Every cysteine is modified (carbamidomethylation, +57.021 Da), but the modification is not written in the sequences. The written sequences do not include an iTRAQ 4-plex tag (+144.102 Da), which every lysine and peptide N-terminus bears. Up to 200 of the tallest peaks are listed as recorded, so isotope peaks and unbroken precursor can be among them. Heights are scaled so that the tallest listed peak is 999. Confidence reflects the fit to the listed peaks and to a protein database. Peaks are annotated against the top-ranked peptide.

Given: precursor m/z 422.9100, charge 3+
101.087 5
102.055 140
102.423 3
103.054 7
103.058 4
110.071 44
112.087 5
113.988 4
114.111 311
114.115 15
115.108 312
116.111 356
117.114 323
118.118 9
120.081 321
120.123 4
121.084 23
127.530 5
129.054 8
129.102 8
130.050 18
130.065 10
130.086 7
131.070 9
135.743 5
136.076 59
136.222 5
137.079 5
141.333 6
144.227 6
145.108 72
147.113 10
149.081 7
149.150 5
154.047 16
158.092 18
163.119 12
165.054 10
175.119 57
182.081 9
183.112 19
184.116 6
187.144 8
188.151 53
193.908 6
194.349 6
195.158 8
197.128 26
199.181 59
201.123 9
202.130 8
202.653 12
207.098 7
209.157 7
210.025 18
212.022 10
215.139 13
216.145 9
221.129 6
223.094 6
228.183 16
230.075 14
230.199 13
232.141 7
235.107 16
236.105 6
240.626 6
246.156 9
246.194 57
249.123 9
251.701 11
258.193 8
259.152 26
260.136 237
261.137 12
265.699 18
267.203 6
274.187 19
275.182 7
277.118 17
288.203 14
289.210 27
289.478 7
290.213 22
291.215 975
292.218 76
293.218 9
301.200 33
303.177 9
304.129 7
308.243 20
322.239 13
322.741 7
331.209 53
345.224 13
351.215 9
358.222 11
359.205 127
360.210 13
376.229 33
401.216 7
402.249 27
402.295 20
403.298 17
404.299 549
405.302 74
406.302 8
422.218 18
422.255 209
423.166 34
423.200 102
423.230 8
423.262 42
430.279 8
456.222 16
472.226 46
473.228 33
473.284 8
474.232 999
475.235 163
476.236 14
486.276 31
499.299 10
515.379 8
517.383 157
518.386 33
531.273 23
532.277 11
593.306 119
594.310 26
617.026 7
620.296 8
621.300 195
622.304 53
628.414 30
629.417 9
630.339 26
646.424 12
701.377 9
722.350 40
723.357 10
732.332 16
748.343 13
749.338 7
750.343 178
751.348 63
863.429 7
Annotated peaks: 291.22 y_1 | 404.30 y_2 | 202.65 y_2 2+ | 517.38 y_3 | 646.42 y_4 | 260.14 b_1 | 359.21 b_2 | 474.23 b_3 | 621.30 b_4 | 750.34 b_5 | 863.43 b_6 | 274.19 y_1-NH3 | 628.41 y_4-H2O | 456.22 b_3-H2O | 732.33 b_5-H2O | 232.14 a_1 | 331.21 a_2 | 593.31 a_4 | 722.35 a_5 | 249.12 internal FE-CO | 277.12 internal FE | 102.06 Imm-E | 120.08 Imm-F | 145.11 whole tag | 114.11 tag reporter | 114.12 tag reporter | 115.11 tag reporter | 116.11 tag reporter | 117.11 tag reporter | 103.06 Imm-E iso1 | 118.12 tag reporter iso1 | 121.08 Imm-F iso1 | 261.14 b_1 iso1 | 292.22 y_1 iso1 | 360.21 b_2 iso1 | 405.30 y_2 iso1 | 406.30 y_2 iso2 | 475.24 b_3 iso1 | 476.24 b_3 iso2 | 518.39 y_3 iso1 | 594.31 a_4 iso1 | 622.30 b_4 iso1 | 629.42 y_4-H2O iso1 | 723.36 a_5 iso1 | 751.35 b_5 iso1
Rank 1: DVDFELIK, confident
Mods: only the fixed ones; Intensity explained: 77%; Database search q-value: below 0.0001; From protein: T-complex protein 1 subunit epsilon (Cct5, P80316); Location: 203-210; Precursor neutral mass: 1265.708 Da; Residues the ladder does not order: none

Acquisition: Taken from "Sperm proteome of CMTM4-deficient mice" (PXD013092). Taxon: Mus musculus. Sample conditions: material: sperm; itraq mix: Cmtm4 knockout and wild type. Digest: trypsin. The mass spectrometer used for acquisition was Q Exactive.